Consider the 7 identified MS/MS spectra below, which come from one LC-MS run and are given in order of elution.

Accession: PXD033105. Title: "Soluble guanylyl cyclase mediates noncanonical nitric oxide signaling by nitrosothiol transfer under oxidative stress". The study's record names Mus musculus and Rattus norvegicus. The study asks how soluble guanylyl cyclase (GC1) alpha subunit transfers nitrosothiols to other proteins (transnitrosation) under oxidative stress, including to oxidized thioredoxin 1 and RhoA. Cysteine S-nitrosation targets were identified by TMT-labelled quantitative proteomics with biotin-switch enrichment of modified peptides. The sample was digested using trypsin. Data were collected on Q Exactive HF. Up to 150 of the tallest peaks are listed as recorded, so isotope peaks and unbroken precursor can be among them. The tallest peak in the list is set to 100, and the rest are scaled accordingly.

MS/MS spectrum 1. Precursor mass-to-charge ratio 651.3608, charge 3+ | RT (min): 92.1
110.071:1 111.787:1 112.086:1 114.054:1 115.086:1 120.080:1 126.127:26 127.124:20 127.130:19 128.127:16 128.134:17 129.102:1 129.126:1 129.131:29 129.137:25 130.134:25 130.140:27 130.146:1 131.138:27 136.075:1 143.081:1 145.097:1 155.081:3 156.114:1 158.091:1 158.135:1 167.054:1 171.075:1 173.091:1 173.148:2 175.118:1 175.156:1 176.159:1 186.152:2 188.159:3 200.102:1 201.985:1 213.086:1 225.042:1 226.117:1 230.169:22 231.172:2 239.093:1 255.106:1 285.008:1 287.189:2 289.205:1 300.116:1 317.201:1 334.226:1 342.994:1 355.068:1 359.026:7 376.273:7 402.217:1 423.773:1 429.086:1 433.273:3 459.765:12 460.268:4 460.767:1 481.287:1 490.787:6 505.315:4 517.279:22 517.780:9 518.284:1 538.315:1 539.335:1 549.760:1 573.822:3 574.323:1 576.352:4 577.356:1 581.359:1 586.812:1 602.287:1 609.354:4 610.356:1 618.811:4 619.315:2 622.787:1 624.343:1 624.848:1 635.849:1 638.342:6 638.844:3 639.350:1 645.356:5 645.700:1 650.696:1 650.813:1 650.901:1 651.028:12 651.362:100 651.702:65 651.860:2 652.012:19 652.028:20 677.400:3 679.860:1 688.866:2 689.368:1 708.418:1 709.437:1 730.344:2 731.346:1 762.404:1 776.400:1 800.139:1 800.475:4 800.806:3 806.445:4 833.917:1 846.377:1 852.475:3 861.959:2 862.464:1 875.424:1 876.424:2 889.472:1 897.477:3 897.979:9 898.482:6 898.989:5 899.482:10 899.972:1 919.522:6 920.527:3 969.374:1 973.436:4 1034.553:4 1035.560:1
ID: (tmt)-SK(tmt)EDDLETAEK(tmt) (almost certain)
Precursor mass error: -5.8 ppm | Organism: Rattus norvegicus
Identified fragments: 126.127: reporter ion, 127.124: reporter ion, 127.130: reporter ion, 128.127: reporter ion, 128.134: reporter ion, 129.126: reporter ion, 129.131: reporter ion, 129.137: reporter ion, 130.134: reporter ion, 130.140: reporter ion, 130.146: reporter ion, 131.138: reporter ion, 230.169: cleaved tag, 231.172: cleaved tag iso1, 289.205: a1, 317.201: b1, 376.273: y1, 459.765: b4++, 460.268: b4++ iso1, 460.767: b4++ iso2, 505.315: y2, 517.279: b5++, 517.780: b5++ iso1, 518.284: b5++ iso2, 573.822: b6++, 574.323: b6++ iso1, 576.352: y3, 577.356: y3 iso1, 638.342: b7++, 638.844: b7++ iso1, 639.350: b7++ iso2, 645.356: prec-H2O+++, 651.362: prec+++, 651.702: prec+++ iso1, 677.400: y4, 679.860: b8-H2O++, 688.866: b8++, 689.368: b8++ iso1, 806.445: y5, 919.522: y6, 920.527: y6 iso1, 1034.553: y7, 1035.560: y7 iso1

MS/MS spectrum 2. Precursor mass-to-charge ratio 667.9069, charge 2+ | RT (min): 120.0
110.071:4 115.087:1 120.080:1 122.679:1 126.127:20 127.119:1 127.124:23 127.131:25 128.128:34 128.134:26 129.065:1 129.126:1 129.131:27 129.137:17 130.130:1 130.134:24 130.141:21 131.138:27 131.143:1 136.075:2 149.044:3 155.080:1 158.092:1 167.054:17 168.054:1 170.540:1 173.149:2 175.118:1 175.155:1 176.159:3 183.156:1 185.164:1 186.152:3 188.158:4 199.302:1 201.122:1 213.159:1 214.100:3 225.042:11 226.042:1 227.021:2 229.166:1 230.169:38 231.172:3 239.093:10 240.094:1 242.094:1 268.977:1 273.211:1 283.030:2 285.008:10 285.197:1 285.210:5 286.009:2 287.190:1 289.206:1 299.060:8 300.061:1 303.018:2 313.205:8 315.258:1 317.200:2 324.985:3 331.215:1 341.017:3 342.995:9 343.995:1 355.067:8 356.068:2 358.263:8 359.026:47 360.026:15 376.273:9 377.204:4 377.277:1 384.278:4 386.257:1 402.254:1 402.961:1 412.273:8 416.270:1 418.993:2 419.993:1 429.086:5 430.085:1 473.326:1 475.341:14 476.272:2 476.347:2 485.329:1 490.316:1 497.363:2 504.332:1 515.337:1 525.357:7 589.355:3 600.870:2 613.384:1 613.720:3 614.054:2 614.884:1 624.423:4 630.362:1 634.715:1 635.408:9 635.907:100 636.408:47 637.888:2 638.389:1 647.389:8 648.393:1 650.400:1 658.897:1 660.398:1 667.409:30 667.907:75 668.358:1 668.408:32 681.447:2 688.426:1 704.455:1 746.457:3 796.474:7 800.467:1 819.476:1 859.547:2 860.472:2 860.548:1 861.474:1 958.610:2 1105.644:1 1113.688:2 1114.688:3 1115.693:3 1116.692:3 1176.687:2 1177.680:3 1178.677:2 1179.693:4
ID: (tmt)-M(ox)VLVGDVK(tmt) (highly likely)
Precursor mass error: -3.9 ppm
Identified fragments: 126.127: reporter ion, 127.119: reporter ion, 127.124: reporter ion, 127.131: reporter ion, 128.128: reporter ion, 128.134: reporter ion, 129.126: reporter ion, 129.131: reporter ion, 129.137: reporter ion, 130.130: reporter ion, 130.134: reporter ion, 130.141: reporter ion, 131.138: reporter ion, 131.143: reporter ion, 230.169: cleaved tag, 231.172: cleaved tag iso1, 358.263: y1-H2O, 376.273: y1, 377.204: b1, 377.277: y1 iso1, 412.273: b2-CH4SO, 475.341: y2, 476.272: b2, 476.347: y2 iso1, 525.357: b3-CH4SO, 589.355: b3, 624.423: b4-CH4SO, 630.362: y4-NH3, 635.907: prec-CH4SO++, 636.408: prec-CH4SO++ iso1, 647.389: y4, 648.393: y4 iso1, 658.897: prec-H2O++, 667.907: prec++, 668.408: prec++ iso1, 681.447: b5-CH4SO, 688.426: b4, 746.457: y5, 796.474: b6-CH4SO, 859.547: y6, 860.472: b6, 860.548: y6 iso1, 861.474: b6 iso1, 958.610: y7

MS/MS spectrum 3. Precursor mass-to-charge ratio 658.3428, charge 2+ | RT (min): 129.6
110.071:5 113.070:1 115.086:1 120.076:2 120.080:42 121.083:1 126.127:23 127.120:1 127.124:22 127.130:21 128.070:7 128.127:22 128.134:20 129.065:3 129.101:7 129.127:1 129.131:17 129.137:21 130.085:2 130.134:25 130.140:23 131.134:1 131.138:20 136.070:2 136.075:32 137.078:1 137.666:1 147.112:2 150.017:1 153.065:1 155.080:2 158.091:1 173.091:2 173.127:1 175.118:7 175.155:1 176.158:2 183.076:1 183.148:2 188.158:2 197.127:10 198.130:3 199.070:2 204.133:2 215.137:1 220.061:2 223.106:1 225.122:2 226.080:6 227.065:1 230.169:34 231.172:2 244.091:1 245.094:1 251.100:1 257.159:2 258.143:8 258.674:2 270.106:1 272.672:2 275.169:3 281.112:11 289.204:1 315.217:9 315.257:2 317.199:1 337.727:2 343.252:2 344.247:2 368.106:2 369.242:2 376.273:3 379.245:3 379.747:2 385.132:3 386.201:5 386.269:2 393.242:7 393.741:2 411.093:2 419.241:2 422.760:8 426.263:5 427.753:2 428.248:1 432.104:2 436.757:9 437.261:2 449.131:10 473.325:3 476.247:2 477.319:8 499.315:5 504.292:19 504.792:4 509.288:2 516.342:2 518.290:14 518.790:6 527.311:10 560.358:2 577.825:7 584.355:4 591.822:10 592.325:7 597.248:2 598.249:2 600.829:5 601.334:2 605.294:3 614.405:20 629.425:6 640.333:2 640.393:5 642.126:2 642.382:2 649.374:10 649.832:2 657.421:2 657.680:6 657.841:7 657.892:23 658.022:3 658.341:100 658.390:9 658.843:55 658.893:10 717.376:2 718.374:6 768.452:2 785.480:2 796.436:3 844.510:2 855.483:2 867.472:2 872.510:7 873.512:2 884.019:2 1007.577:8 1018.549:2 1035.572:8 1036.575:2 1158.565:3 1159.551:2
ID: (tmt)-RGTLQSYFD (highly likely)
Precursor mass error: -4.6 ppm
Identified fragments: 120.080: immonium F, 121.083: immonium F iso1, 126.127: reporter ion, 127.120: reporter ion, 127.124: reporter ion, 127.130: reporter ion, 128.127: reporter ion, 128.134: reporter ion, 129.127: reporter ion, 129.131: reporter ion, 129.137: reporter ion, 130.134: reporter ion, 130.140: reporter ion, 131.134: reporter ion, 131.138: reporter ion, 136.075: immonium Y, 137.078: immonium Y iso1, 230.169: cleaved tag, 231.172: cleaved tag iso1, 281.112: y2, 386.269: b1, 393.242: b5++, 393.741: b5++ iso1, 426.263: b2-NH3, 427.753: b6-H2O++, 428.248: b6-NH3++, 436.757: b6++, 437.261: b6++ iso1, 509.288: b7-H2O++, 516.342: a3, 518.290: b7++, 518.790: b7++ iso1, 527.311: b3-NH3, 591.822: b8++, 592.325: b8++ iso1, 640.393: b4-NH3, 649.832: prec-NH3++, 658.341: prec++, 658.843: prec++ iso1, 768.452: b5-NH3, 785.480: b5, 844.510: a6, 855.483: b6-NH3, 872.510: b6, 873.512: b6 iso1, 1007.577: a7, 1018.549: b7-NH3, 1035.572: b7, 1036.575: b7 iso1

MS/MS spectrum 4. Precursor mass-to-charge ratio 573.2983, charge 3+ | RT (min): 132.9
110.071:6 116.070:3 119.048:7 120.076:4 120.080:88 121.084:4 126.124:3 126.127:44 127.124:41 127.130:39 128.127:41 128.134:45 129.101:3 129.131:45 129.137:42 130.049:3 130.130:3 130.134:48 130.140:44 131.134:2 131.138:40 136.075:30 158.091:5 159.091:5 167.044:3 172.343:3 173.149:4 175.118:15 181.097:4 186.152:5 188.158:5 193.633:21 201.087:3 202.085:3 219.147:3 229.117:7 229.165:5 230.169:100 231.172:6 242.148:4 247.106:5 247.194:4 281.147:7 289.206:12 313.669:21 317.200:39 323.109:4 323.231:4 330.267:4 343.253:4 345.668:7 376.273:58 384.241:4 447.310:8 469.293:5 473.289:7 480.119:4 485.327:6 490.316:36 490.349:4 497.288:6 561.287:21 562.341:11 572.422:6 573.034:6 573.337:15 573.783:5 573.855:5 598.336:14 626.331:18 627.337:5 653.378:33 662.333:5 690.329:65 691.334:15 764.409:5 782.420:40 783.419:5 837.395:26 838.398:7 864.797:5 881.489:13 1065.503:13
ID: (tmt)-SPM(ox)EFVEYNK(tmt) (almost certain)
Precursor mass error: -3.9 ppm
Identified fragments: 120.080: immonium F, 121.084: immonium F iso1, 126.124: reporter ion, 126.127: reporter ion, 127.124: reporter ion, 127.130: reporter ion, 128.127: reporter ion, 128.134: reporter ion, 129.131: reporter ion, 129.137: reporter ion, 130.130: reporter ion, 130.134: reporter ion, 130.140: reporter ion, 131.134: reporter ion, 131.138: reporter ion, 136.075: immonium Y, 229.117: internal VE, 230.169: cleaved tag, 231.172: cleaved tag iso1, 289.206: a1, 317.200: b1, 376.273: y1, 473.289: y2-NH3, 490.316: y2, 497.288: b3-CH4SO, 561.287: b3, 626.331: b4-CH4SO, 627.337: b4-CH4SO iso1, 653.378: y3, 662.333: a4, 690.329: b4, 691.334: b4 iso1, 764.409: y4-H2O, 782.420: y4, 783.419: y4 iso1, 837.395: b5, 838.398: b5 iso1, 881.489: y5, 1065.503: b7

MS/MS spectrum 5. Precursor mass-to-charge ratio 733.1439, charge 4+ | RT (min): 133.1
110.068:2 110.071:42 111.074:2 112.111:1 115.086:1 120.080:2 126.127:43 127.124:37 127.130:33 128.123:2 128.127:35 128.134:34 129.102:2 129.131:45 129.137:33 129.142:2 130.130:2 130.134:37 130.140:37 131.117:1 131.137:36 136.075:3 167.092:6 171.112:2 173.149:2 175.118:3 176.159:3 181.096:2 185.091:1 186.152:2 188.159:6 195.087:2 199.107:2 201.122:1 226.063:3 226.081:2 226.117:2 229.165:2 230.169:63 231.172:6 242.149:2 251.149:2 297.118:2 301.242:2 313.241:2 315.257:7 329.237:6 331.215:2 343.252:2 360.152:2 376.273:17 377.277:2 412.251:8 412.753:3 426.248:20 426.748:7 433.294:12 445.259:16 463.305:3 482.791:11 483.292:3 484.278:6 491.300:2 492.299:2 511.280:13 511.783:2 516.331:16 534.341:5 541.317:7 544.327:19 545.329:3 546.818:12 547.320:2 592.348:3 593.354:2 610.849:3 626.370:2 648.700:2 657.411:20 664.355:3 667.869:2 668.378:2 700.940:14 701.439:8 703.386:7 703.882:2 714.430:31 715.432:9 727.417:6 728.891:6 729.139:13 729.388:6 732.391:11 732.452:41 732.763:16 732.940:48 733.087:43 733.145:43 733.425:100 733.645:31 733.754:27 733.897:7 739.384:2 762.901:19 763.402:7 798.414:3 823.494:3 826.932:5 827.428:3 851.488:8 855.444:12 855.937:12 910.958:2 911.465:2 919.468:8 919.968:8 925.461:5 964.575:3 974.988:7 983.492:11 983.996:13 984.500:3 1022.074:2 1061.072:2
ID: (tmt)-TNVLGHLQQGGAPTPFDRNYGTK(tmt) (almost certain)
Precursor mass error: -5.0 ppm
Identified fragments: 110.071: immonium H, 111.074: immonium H iso1, 120.080: immonium F, 126.127: reporter ion, 127.124: reporter ion, 127.130: reporter ion, 128.123: reporter ion, 128.127: reporter ion, 128.134: reporter ion, 129.131: reporter ion, 129.137: reporter ion, 129.142: reporter ion, 130.130: reporter ion, 130.134: reporter ion, 130.140: reporter ion, 131.137: reporter ion, 136.075: immonium Y, 167.092: internal GH-CO, 171.112: internal LG, 181.096: internal PT-H2O, 195.087: internal GH, 199.107: internal PT, 226.117: internal GAP, 230.169: cleaved tag, 231.172: cleaved tag iso1, 242.149: internal LQ, 251.149: internal HL, 331.215: b1, 360.152: internal PFD, 376.273: y1, 377.277: y1 iso1, 426.248: b6++, 426.748: b6++ iso1, 445.259: b2, 482.791: b7++, 483.292: b7++ iso1, 484.278: y6++, 516.331: a3, 534.341: y3, 544.327: b3, 545.329: b3 iso1, 546.818: b8++, 547.320: b8++ iso1, 610.849: b9++, 657.411: b4, 667.869: b11++, 703.386: b12++, 703.882: b12++ iso1, 714.430: b5, 715.432: b5 iso1, 728.891: prec-NH3++++, 729.139: prec-NH3++++ iso1, 729.388: prec-NH3++++ iso2, 733.145: prec++++, 739.384: y18+++, 762.901: y11++, 763.402: y11++ iso1, 798.414: y12++, 823.494: a6, 826.932: y13++, 827.428: y13++ iso1, 851.488: b6, 855.444: y14++, 910.958: y15-NH3++, 911.465: y15-NH3++ iso1, 919.468: y15++, 919.968: y15++ iso1, 964.575: b7, 974.988: y16-NH3++, 983.492: y16++, 983.996: y16++ iso1, 984.500: y16++ iso2

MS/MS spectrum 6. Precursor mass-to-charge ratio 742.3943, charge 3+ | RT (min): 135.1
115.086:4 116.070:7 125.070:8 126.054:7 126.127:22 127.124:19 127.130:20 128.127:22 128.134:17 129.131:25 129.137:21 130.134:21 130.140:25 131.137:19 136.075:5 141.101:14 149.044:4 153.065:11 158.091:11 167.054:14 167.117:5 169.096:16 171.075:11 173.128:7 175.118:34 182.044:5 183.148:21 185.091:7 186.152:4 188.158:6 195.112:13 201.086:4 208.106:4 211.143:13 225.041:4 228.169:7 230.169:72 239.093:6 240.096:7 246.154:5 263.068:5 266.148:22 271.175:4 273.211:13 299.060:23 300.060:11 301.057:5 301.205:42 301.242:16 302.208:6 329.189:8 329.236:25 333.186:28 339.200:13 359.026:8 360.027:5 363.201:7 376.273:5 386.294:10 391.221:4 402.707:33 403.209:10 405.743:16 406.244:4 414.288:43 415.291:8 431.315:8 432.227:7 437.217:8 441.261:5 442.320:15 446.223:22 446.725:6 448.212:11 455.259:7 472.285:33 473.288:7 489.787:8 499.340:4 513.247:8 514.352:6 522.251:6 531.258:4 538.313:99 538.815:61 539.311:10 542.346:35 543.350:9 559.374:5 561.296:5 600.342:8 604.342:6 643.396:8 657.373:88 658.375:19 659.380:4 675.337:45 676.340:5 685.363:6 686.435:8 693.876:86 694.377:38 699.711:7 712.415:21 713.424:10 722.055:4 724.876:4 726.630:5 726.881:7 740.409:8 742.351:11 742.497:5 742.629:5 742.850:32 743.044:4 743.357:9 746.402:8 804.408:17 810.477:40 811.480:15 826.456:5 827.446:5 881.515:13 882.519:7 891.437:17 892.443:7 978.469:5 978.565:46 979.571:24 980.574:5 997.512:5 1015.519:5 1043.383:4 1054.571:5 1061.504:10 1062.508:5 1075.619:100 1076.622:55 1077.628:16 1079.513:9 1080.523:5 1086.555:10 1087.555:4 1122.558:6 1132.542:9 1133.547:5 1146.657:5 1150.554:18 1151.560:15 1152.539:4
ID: (tmt)-ALQDM(ox)SSTAPPAPLQPSIR (almost certain)
Precursor mass error: -5.1 ppm
Identified fragments: 126.127: reporter ion, 127.124: reporter ion, 127.130: reporter ion, 128.127: reporter ion, 128.134: reporter ion, 129.131: reporter ion, 129.137: reporter ion, 130.134: reporter ion, 130.140: reporter ion, 131.137: reporter ion, 141.101: internal AP-CO, 158.091: y1-NH3, 167.117: internal PP-CO, 169.096: internal AP, 175.118: y1, 183.148: internal PL-CO, 185.091: internal PS, 195.112: internal PP, 211.143: internal PL, 230.169: cleaved tag, 263.068: internal DM(ox), 266.148: internal APP, 271.175: y2-NH3, 273.211: a1, 301.205: b1, 302.208: b1 iso1, 339.200: internal PLQ, 363.201: internal PPAP, 386.294: a2, 405.743: y7++, 406.244: y7++ iso1, 414.288: b2, 415.291: b2 iso1, 441.261: y8++, 455.259: y4-NH3, 472.285: y4, 473.288: y4 iso1, 489.787: y9++, 514.352: a3, 538.313: y10++, 538.815: y10++ iso1, 542.346: b3, 543.350: b3 iso1, 600.342: y5, 604.342: internal PPAPLQ, 657.373: b4, 658.375: b4 iso1, 659.380: b4 iso2, 740.409: b5-CH4SO, 804.408: b5, 810.477: y7, 811.480: y7 iso1, 827.446: b6-CH4SO, 881.515: y8, 882.519: y8 iso1, 891.437: b6, 892.443: b6 iso1, 978.469: b7, 978.565: y9, 979.571: y9 iso1, 980.574: y9 iso2, 1015.519: b8-CH4SO, 1061.504: b8-H2O, 1062.508: b8-H2O iso1, 1075.619: y10, 1076.622: y10 iso1, 1077.628: y10 iso2, 1079.513: b8, 1080.523: b8 iso1, 1086.555: b9-CH4SO, 1087.555: b9-CH4SO iso1, 1122.558: a9, 1132.542: b9-H2O, 1133.547: b9-H2O iso1, 1146.657: y11, 1150.554: b9, 1151.560: b9 iso1

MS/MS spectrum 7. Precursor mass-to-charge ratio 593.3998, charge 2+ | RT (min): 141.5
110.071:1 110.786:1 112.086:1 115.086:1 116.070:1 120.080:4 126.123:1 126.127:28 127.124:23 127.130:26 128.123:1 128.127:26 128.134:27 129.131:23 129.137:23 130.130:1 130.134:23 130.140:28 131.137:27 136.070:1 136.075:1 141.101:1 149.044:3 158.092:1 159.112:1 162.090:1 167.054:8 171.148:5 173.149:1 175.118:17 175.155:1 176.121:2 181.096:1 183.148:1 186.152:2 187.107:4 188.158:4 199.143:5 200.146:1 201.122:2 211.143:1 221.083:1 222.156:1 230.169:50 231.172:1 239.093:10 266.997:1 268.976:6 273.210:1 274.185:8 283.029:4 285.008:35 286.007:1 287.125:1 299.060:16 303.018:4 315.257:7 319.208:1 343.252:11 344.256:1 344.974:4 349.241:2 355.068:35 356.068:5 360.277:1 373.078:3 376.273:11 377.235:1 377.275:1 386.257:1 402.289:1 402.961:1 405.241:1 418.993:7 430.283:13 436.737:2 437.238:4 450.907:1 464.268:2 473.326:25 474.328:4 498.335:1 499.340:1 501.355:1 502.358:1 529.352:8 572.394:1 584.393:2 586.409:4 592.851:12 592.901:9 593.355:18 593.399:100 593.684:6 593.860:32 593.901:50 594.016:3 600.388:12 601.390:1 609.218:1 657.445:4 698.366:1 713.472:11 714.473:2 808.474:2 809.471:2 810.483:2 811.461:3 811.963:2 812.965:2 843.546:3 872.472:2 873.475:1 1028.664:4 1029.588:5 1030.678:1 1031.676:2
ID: (tmt)-LSVAIPK(tmt) (almost certain)
Precursor mass error: -4.0 ppm
Identified fragments: 126.123: reporter ion, 126.127: reporter ion, 127.124: reporter ion, 127.130: reporter ion, 128.123: reporter ion, 128.127: reporter ion, 128.134: reporter ion, 129.131: reporter ion, 129.137: reporter ion, 130.130: reporter ion, 130.134: reporter ion, 130.140: reporter ion, 131.137: reporter ion, 230.169: cleaved tag, 231.172: cleaved tag iso1, 315.257: a1, 343.252: b1, 344.256: b1 iso1, 376.273: y1, 377.275: y1 iso1, 402.289: a2, 430.283: b2, 473.326: y2, 474.328: y2 iso1, 501.355: a3, 529.352: b3, 572.394: a4, 584.393: prec-H2O++, 586.409: y3, 593.399: prec++, 593.901: prec++ iso1, 600.388: b4, 601.390: b4 iso1, 657.445: y4, 713.472: b5, 714.473: b5 iso1, 843.546: y6